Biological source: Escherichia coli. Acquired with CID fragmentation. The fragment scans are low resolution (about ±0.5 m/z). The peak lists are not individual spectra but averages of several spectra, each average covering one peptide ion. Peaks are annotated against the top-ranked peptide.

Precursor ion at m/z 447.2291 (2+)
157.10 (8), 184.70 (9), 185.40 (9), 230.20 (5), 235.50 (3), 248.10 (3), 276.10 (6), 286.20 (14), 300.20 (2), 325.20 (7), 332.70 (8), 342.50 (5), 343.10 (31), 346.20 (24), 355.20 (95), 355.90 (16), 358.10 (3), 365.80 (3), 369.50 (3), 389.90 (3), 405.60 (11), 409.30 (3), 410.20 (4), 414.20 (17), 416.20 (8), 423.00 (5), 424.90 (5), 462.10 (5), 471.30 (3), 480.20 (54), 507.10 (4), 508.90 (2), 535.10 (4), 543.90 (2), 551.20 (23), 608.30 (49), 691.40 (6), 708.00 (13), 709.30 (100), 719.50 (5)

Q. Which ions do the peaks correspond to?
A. 276.10 [y2 +TR] | 480.20 [y4 +GM[Oxidation]] | 551.20 [y5 +A] | 608.30 [y6 +G] | 709.30 [y7 +T] | 355.20 [y7(2+)] | 286.20 [b3 +AIT] | 343.10 [b4 +G] | 414.20 [b5 +A] | 471.30 [b6 +G] | 462.10 [y4-18] | 346.20 [y7-18(2+)] | 325.20 [b4-18]

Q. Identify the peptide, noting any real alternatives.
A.
1. AITGAGM[Oxidation]TR - 99%

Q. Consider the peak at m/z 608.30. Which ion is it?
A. Ion: y6. m/z: 608.30. Corresponds to the last 6 residues (GAGMTR), charge 1+.

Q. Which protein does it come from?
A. Broad specificity amino-acid racemase YgeA (ygeA, P03813), residues 111 to 119.